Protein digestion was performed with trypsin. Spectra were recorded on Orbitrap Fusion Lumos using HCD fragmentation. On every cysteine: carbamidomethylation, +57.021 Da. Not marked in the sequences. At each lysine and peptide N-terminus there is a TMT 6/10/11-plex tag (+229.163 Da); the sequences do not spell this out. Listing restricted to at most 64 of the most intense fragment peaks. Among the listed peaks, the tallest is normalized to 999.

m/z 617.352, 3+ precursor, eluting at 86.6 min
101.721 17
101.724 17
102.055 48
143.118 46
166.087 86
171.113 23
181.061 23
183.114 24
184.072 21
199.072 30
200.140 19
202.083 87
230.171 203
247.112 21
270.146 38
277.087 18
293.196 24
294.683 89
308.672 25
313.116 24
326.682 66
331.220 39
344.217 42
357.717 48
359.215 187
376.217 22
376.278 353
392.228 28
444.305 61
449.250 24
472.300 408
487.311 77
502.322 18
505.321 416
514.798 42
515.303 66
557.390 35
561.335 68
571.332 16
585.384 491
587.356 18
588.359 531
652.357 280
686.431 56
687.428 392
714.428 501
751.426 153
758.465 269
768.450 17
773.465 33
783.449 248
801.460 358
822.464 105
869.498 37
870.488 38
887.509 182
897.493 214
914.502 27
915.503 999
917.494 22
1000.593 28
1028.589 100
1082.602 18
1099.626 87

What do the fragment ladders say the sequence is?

For the precursor at m/z 617.352 in charge state 3+, the neutral mass is 1849.034 Da.

y ladder, read from the C-terminal end, beginning with water plus a proton (19.018):
y1 376.278: +357.260 = K(+229.16)
y2 505.321: +129.043 = E
y3 652.357: +147.036 = M(+15.99)
y4 751.426: +99.069 = V
y5 822.464: +71.038 = A
Beyond the last y ion, up to the whole peptide (MH+): 1027.58 = a gap (residues unknown)

From a start of one proton (1.007), the b ions read from the N-terminal end:
b1 359.215: +358.208 = E with the terminal +229.16
b2 472.300: +113.085 = L/I
b3 585.384: +113.084 = L/I
b4 714.428: +129.044 = E
b5 801.460: +87.032 = S
b6 915.503: +114.043 = N
b7 1028.589: +113.086 = L/I
b8 1099.626: +71.037 = A

It matches EILESNIAVM[+15.9949]EK, which is 1849.027 Da by calculation. Note that the steps do not separate L from I.

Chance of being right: 99%
Annotated peaks: 376.278 y1 | 505.321 y2 | 652.357 y3 | 326.682 y3 2+ | 751.426 y4 | 376.217 y4 2+ | 822.464 y5 | 359.215 b1 | 472.300 b2 | 585.384 b3 | 714.428 b4 | 801.460 b5 | 915.503 b6 | 1028.589 b7 | 1099.626 b8 | 487.311 y2-H2O | 588.359 y3-CH4SO | 294.683 y3-CH4SO 2+ | 687.428 y4-CH4SO | 344.217 y4-CH4SO 2+ | 758.465 y5-CH4SO | 783.449 b5-H2O | 897.493 b6-H2O | 1082.602 b8-NH3 | 331.220 a1 | 444.305 a2 | 557.390 a3 | 686.431 a4 | 773.465 a5 | 887.509 a6 | 1000.593 a7 | 143.118 int. AV-CO | 171.113 int. AV | 184.072 int. SN-H2O | 202.083 int. SN | 247.112 int. VM[+15.9949] | 277.087 int. M[+15.9949]E | 102.055 imm. E | 230.171 intact tag